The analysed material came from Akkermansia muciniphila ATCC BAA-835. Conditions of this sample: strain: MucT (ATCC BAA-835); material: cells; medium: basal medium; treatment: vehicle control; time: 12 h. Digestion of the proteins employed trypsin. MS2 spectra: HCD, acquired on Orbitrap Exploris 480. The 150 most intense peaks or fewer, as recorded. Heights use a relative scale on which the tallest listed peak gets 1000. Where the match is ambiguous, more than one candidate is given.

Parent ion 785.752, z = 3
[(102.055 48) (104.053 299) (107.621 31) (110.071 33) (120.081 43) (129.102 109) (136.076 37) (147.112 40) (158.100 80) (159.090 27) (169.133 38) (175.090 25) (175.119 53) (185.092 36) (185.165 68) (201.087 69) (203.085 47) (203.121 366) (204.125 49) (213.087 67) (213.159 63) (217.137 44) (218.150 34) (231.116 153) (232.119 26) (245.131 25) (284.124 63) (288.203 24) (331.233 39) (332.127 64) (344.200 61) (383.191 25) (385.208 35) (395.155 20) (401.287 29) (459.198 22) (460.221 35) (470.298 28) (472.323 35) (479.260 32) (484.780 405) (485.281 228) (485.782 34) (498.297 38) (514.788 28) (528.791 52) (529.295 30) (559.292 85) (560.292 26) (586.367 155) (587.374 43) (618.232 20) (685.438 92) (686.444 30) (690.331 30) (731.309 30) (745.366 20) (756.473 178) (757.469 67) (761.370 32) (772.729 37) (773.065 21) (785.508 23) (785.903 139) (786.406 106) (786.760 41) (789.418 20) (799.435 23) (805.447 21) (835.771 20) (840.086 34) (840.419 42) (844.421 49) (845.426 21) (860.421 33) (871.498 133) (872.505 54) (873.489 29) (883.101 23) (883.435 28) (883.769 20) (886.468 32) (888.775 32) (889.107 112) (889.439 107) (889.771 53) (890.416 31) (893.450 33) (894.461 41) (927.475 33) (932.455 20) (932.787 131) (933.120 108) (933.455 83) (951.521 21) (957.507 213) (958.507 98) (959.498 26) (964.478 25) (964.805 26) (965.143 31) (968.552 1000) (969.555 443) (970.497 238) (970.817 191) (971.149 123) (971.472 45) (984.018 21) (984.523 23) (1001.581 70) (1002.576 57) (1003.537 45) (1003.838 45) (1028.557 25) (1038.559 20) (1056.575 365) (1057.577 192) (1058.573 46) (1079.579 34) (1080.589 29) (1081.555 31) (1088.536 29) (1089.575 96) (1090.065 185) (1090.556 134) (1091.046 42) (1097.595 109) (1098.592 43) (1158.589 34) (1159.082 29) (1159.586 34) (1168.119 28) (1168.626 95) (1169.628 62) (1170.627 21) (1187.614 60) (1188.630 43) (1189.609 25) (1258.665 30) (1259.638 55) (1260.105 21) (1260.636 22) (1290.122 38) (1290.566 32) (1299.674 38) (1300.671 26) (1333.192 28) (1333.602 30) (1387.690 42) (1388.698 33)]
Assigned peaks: {"175.119": "y1", "288.203": "y2", "401.287": "y3", "472.323": "y4", "586.367": "y5", "685.438": "y6", "756.473": "y7", "871.498": "y8", "968.552": "y9", "484.780": "y9++", "1097.595": "y10", "1168.626": "y11", "1299.674": "y12", "213.159": "b2", "385.208": "b4", "498.297": "b5", "886.468": "b8", "957.507": "b9", "479.260": "b9++", "1056.575": "b10", "528.791": "b10++", "1187.614": "b11", "1387.690": "b13", "951.521": "y9-NH3", "1079.579": "y10-H2O", "1038.559": "b10-H2O", "185.165": "a2", "470.298": "a5", "175.090": "internal MA-CO", "185.092": "internal PD-CO", "201.087": "internal EA", "203.085": "internal MA", "203.121": "internal VM-CO", "213.087": "internal PD", "231.116": "internal VM", "284.124": "internal PDA", "332.127": "internal MEA", "383.191": "internal PDAV", "460.221": "internal KMEA", "102.055": "imm E", "104.053": "imm M", "204.125": "internal VM-CO isotope", "232.119": "internal VM isotope", "485.281": "y9++ isotope", "485.782": "y9++ 2nd isotope", "529.295": "b10++ isotope", "587.374": "y5 isotope", "686.444": "y6 isotope", "872.505": "y8 isotope", "958.507": "b9 isotope", "969.555": "y9 isotope", "1057.577": "b10 isotope", "1058.573": "b10 2nd isotope", "1080.589": "y10-H2O isotope", "1098.592": "y10 isotope", "1169.628": "y11 isotope", "1170.627": "y11 2nd isotope", "1300.671": "y12 isotope", "1388.698": "b13 isotope"}
Leading candidate: VLDGIKMEAVMAEPDAVNALIR
Conf.: 0.99
Molecular formula: C102H175N27O32S2
Intensity explained: 58%
Bond coverage: 17 of 21
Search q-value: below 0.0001
Protein match: GreA/GreB family elongation factor (Amuc_0531, B2UNZ9)
Taxon: Akkermansia muciniphila
Residues the ladder does not order: V1-L2, D3-G4, K6-E8